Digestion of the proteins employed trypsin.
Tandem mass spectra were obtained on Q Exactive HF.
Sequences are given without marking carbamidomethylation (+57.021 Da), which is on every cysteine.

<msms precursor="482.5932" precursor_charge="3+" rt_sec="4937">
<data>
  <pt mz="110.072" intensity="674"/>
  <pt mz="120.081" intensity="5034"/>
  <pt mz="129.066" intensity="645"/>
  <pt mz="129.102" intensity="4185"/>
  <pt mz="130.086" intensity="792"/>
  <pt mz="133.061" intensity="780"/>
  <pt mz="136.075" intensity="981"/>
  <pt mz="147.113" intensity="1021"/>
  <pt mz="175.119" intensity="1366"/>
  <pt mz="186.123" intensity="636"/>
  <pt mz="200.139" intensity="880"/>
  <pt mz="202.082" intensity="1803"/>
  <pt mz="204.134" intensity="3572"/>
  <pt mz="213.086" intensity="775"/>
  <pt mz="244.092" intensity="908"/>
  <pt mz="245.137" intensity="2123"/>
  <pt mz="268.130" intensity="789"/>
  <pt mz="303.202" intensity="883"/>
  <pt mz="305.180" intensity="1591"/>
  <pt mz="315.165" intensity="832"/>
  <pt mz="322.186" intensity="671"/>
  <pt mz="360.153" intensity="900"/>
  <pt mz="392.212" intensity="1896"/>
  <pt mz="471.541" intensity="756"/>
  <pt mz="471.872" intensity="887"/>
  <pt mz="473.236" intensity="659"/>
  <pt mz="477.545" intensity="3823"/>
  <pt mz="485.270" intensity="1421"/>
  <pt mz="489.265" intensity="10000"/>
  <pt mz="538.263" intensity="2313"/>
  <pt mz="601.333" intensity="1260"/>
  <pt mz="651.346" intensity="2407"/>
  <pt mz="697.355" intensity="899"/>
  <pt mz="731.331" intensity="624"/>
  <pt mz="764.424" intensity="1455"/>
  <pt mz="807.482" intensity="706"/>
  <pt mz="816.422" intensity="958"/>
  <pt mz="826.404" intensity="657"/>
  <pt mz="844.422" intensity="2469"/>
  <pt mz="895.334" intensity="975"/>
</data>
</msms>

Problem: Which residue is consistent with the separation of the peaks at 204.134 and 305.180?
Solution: They sit 101.046 apart, and that matches threonine (T) (residue mass 101.048).

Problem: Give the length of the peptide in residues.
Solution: Residues: 13.

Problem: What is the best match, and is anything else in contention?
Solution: DQKLPDFIPSTGK
Certainty: 0.99

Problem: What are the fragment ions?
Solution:
| m/z | ion |
|---|---|
| 120.081 | imm. F |
| 129.102 | y1-H2O |
| 130.086 | y1-NH3 |
| 147.113 | y1 |
| 186.123 | y2-H2O |
| 204.134 | y2 |
| 213.086 | internal-PD |
| 244.092 | b2 |
| 245.137 | y5++ |
| 305.180 | y3 |
| 360.153 | internal-PDF |
| 392.212 | y4 |
| 473.236 | internal-LPDF |
| 485.270 | b4 |
| 489.265 | y5 |
| 697.355 | b6 |
| 816.422 | a7 |
| 826.404 | b7-H2O |
| 844.422 | b7 |

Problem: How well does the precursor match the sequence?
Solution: m/z (calc) = 482.5927; error = +1.1 ppm.

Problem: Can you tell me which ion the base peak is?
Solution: That peak, m/z 489.265, is y5: the last 5 residues (PSTGK), charge 1+.

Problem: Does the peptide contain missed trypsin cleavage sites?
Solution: 1, namely after K3.